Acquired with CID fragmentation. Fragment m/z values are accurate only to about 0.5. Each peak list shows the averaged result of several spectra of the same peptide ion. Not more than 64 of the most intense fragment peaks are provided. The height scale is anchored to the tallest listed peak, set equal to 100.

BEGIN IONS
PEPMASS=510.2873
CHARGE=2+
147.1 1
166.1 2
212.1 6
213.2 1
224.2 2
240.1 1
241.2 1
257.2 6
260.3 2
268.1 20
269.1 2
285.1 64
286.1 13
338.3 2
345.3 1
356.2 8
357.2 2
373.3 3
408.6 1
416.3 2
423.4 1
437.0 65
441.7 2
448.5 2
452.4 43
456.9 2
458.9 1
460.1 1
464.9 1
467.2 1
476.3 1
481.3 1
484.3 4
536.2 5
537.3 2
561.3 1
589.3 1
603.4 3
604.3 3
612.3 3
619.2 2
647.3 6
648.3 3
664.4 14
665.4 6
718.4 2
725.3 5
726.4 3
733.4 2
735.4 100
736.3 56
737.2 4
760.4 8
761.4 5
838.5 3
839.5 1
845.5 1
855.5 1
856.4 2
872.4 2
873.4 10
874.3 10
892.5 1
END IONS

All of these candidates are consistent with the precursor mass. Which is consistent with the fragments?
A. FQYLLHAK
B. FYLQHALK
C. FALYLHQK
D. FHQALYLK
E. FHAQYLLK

E

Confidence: very strong
Labelled peaks:
a2: 257.2
y2: 260.3
b2-NH3: 268.1
b2: 285.1
b3-H2O: 338.3
b3: 356.2
b3 isotope: 357.2
y3: 373.3
y7^2: 437.0
b4: 484.3
b5: 647.3
b5 isotope: 648.3
y5: 664.4
y5 isotope: 665.4
y6: 735.4
y6 isotope: 736.3
b6: 760.4
b6 isotope: 761.4
b7-NH3: 856.4
b7: 873.4